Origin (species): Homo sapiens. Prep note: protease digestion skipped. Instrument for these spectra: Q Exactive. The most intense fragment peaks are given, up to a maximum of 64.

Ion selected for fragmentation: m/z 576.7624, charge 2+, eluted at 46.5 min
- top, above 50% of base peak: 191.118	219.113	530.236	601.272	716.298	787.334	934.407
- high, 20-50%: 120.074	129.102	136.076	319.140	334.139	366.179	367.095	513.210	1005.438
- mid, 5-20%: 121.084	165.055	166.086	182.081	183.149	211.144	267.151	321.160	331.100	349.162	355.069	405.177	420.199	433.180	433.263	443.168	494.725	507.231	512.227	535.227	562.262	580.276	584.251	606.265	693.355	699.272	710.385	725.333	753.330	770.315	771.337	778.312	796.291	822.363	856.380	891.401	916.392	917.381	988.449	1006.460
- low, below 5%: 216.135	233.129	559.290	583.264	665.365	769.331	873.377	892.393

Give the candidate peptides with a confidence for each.
FAFADAPNHY
Match confidence: 99%
Runners-up: nothing close

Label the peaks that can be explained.
136.076  Y immonium
182.081  y1
191.118  a2
219.113  b2
319.140  y2
334.139  FAD internal
349.162  PNH internal
366.179  b3
405.177  AFAD internal
420.199  APNH internal
433.180  y3
512.227  y4-H2O
513.210  y4-NH3
530.236  y4
584.251  y5-NH3
601.272  y5
699.272  y6-NH3
716.298  y6
769.331  y7-H2O
770.315  y7-NH3
787.334  y7
916.392  y8-H2O
917.381  y8-NH3
934.407  y8
1005.438  y9

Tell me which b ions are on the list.
b2 and b3.